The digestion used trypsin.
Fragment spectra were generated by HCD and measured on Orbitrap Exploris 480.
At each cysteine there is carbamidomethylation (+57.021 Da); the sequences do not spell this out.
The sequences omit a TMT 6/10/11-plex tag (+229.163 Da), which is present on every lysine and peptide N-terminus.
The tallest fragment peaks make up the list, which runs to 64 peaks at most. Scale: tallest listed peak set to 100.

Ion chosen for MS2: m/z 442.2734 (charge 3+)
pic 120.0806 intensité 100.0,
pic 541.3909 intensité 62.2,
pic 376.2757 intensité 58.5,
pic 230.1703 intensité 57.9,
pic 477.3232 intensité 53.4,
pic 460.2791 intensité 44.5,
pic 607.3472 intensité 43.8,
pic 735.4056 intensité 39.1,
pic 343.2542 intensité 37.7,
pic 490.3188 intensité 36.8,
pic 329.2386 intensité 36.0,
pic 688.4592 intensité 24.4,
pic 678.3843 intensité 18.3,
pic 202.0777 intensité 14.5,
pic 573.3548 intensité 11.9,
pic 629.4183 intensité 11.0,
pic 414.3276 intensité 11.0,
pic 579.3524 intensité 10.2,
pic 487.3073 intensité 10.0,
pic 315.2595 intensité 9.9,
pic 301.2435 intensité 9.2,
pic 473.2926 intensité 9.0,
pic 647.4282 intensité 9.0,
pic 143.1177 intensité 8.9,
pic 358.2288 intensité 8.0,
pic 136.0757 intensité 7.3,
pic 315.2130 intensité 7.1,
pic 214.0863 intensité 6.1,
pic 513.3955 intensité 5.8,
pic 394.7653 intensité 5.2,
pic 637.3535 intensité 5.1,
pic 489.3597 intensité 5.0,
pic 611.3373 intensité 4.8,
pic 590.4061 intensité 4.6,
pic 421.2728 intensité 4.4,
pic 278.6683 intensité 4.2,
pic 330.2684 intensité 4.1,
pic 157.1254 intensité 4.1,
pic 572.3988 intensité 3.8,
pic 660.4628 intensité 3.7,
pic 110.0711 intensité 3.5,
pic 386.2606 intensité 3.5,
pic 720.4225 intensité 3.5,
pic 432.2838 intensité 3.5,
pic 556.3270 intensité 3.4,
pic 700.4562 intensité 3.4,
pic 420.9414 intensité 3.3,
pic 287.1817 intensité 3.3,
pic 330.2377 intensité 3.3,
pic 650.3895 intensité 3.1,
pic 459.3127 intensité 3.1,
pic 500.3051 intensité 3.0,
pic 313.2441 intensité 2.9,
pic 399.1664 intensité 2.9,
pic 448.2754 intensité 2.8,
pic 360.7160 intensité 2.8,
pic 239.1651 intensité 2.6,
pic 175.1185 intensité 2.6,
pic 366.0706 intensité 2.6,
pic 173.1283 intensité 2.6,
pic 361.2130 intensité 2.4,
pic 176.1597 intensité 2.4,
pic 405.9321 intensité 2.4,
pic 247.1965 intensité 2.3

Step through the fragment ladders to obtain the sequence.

Precursor m/z = 442.2734, charge = 3+, neutral mass = 1323.798 Da.

In the y series, reading runs from the C-terminus and begins at water plus a proton (19.018):
y1 376.2757: +357.2579 = K(+229.16)
y2 477.3232: +101.0475 = T
y3 590.4061: +113.0829 = L/I
y4 647.4282: +57.0221 = G
MH+ minus the last y ion: 677.38 = a gap (residues unknown)

Starting from a proton (1.007), the b series reads from the N-terminus:
b1 329.2386: +328.2313 = V with the terminal +229.16
b2 460.2791: +131.0405 = M
b3 607.3472: +147.0681 = F
b4 678.3843: +71.0371 = A
b5 735.4056: +57.0213 = G
What remains between the final b ion and the whole peptide (MH+, less water)? 571.39 = a gap (residues unknown)

Assigned peptide VMFAGLTK, theoretical mass 1323.799 Da. The masses do not tell L from I, so that choice is not read from the ladders.

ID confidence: near certain
Assigned peaks: y(1) = 376.2757, y(2) = 477.3232, y(2)++ = 239.1651, y(3) = 590.4061, y(4) = 647.4282, b(1) = 329.2386, b(2) = 460.2791, b(3) = 607.3472, b(4) = 678.3843, b(5) = 735.4056, y(2)-H2O = 459.3127, y(3)-H2O = 572.3988, y(4)-H2O = 629.4183, y(4)-H2O++ = 315.2130, y(5)-H2O = 700.4562, a(1) = 301.2435, a(2) = 432.2838, a(3) = 579.3524, a(4) = 650.3895, imm. F = 120.0806, whole tag = 230.1703